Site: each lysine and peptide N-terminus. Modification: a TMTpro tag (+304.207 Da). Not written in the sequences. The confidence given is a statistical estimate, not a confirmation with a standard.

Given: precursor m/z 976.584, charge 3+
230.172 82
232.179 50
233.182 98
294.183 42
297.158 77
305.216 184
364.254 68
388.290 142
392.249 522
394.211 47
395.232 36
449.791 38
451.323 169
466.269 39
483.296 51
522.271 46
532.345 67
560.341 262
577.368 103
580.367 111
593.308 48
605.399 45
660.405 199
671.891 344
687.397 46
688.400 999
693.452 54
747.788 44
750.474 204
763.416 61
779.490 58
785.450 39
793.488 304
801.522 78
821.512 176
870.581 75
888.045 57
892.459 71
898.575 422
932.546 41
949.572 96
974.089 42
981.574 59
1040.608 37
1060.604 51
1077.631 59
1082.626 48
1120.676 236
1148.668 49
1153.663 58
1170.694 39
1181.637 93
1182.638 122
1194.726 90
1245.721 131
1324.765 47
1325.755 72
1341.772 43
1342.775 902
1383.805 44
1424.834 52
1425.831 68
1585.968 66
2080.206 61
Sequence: SPAQPPVTAKPPAQQAGLEK
How sure: 99%
Modified residues: only the fixed ones | Monoisotopic mass: 2926.7062 Da | Matched intensity: 81% | Bond coverage: 17 of 19 | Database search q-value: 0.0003 | Stretches of unproven order: P2-A3, P6-V7
Fragment assignments: {"y1": 451.323, "y2": 580.367, "y3": 693.452, "y4": 750.474, "y5": 821.512, "y6": 949.572, "y7": 1077.631, "y8": 1148.668, "y9": 1245.721, "y10": 1342.775, "y10²⁺": 671.891, "y11²⁺": 888.045, "y13²⁺": 974.089, "y16²⁺": 1120.676, "b1": 392.249, "b3": 560.341, "b4": 688.400, "b5": 785.450, "b7": 981.574, "b8": 1082.626, "b9": 1153.663, "b10": 1585.968, "b10²⁺": 793.488, "y6-NH3": 932.546, "y7-NH3": 1060.604, "y10-H2O": 1324.765, "y10-NH3": 1325.755, "a1": 364.254, "a3": 532.345, "a4": 660.405, "int(PPV)": 294.183, "int(PAQ)": 297.158, "int(PAQP)": 394.211, "int(PPVT)": 395.232, "int(PPVTA)": 466.269, "int(PPAQQ)": 522.271, "int(PPAQQA)": 593.308, "int(TAK)": 605.399, "int(PVTAK)": 801.522, "int(PPVTAK)": 898.575, "tag ion": 305.216}

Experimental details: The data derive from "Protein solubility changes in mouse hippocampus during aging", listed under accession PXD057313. Organism of origin: Mus musculus. Hippocampal tissue fractions run on short gels, in-gel trypsin digestion, TMT18-plex labelling, pooled, basic pH RP fractionation, nano C18 90 min gradient LC-MS/MS on Orbitrap Exploris 480, data-dependent HCD. Sample conditions: run type: fraction series; material: hippocampus; fraction: 1. The proteins were cleaved with trypsin. The instrument in this experiment was Orbitrap Exploris 480; ions were fragmented by HCD.